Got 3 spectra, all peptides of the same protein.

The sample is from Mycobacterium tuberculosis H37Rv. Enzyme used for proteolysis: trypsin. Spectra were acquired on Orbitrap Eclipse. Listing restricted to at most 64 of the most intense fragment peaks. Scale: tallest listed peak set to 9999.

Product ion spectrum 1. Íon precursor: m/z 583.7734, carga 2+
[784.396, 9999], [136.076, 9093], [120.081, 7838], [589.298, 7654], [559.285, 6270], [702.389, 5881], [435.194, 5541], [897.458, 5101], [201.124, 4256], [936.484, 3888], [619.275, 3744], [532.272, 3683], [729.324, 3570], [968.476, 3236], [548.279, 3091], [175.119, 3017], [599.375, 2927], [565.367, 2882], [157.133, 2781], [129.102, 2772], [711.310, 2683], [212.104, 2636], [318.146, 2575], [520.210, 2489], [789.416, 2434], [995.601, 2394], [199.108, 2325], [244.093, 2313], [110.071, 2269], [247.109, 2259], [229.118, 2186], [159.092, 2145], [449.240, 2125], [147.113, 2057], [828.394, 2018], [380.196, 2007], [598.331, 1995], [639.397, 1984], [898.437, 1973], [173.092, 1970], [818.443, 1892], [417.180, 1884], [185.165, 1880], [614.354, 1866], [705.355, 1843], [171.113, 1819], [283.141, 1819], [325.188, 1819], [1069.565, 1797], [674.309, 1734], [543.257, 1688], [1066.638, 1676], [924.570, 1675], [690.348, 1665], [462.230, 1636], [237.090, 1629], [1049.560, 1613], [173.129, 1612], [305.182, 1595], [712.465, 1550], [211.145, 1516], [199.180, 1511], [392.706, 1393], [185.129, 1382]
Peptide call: DGAEFVIPTMS, probability 99%
Peak assignments:
y2 +MS	237.09
y4 +PT	435.19
y5 +I	548.28
b3 +DGA	244.09
b5 +EF	520.21
b6 +V	619.28
y4-18	417.18
imm(F)	120.08
Another precursor seems to contribute: ELHYADVSALYTAIGEGHVSAK [z=4] - y1 147.11, y3 305.18, b3 380.20, b4 543.26, y6 598.33, b6 729.32, y8 784.40, b7 828.39, y11 1069.57

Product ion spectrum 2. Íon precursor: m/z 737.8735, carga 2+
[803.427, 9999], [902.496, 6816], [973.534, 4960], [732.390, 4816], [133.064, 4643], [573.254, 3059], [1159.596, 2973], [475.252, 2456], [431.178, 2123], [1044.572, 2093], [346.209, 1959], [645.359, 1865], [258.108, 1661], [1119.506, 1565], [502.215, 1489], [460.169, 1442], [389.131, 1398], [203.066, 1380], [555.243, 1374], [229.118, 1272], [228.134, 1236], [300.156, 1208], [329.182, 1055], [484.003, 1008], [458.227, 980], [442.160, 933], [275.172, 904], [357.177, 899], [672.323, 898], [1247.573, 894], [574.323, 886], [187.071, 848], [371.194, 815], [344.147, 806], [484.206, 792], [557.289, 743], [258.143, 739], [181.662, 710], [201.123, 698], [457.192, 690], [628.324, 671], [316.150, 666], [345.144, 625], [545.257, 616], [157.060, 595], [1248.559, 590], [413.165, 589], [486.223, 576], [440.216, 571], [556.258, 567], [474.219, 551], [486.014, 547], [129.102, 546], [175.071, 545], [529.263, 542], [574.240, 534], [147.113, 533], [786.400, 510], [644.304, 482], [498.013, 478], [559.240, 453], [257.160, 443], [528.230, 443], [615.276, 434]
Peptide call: SDIDAAVASAVEAQK, probability 99%
Peak assignments:
y1 +K	147.11
y2 +Q	275.17
y3 +A	346.21
y4 +E	475.25
y5 +V	574.32
y6 +A	645.36
y7 +S	732.39
y8 +A	803.43
y9 +V	902.50
y10 +A	973.53
y11 +A	1044.57
y12 +D	1159.60
b2 +SD	203.07
b3 +I	316.15
b4 +D	431.18
b5 +A	502.22
b6 +A	573.25
b7 +V	672.32
y1-18	129.10
y2-18	257.16
y2-17	258.14
y3-17	329.18
y4-17	458.23
y5-17	557.29
y8-17	786.40
b4-18	413.17
b5-18	484.21
b6-18	555.24
a2	175.07
a5	474.22
a6	545.26
int(DA)	187.07
int(DI-28)	201.12
int(DI)	229.12
int(DAA)	258.11
int(IDA)	300.16
int(DID)	344.15
int(DAAV)	357.18
int(IDAA)	371.19

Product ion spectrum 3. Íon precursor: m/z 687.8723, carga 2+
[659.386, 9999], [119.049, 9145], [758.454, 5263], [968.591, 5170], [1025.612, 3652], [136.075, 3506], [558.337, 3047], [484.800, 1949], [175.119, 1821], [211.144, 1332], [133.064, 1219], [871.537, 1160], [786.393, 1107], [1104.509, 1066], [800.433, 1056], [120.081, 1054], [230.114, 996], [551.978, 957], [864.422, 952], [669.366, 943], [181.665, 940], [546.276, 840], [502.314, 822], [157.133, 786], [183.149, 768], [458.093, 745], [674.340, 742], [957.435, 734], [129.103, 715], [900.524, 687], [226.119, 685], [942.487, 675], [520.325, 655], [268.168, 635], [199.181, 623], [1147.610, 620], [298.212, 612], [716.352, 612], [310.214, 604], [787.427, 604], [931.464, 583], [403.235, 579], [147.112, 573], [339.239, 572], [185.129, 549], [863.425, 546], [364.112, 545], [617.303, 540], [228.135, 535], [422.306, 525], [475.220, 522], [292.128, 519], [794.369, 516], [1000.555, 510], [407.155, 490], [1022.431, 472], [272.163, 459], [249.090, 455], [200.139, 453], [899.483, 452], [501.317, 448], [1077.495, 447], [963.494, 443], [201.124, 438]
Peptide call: ADYGPLVTGAALAR, probability 99%
Peak assignments:
y1 +R	175.12
y5	501.32
y6 +G	558.34
y7 +T	659.39
y8 +V	758.45
y9 +L	871.54
y10 +P	968.59
y10(2+)	484.80
y11 +G	1025.61
b4	407.16
b6 +PL	617.30
int(AL-28)	157.13
int(PL-28)	183.15
int(AL)	185.13
int(VT)	201.12
int(PL)	211.14
int(TGA)	230.11
int(GPL)	268.17
int(PLV)	310.21
imm(Y)	136.08

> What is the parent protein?
methylmalonate-semialdehyde dehydrogenase (CoA acylating) (mmsA, O53816).

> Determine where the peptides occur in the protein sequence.
SDIDAAVASAVEAQK (42-56), ADYGPLVTGAALAR (320-333), DGAEFVIPTMS (500-510).

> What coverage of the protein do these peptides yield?
8% (40 of 510 residues).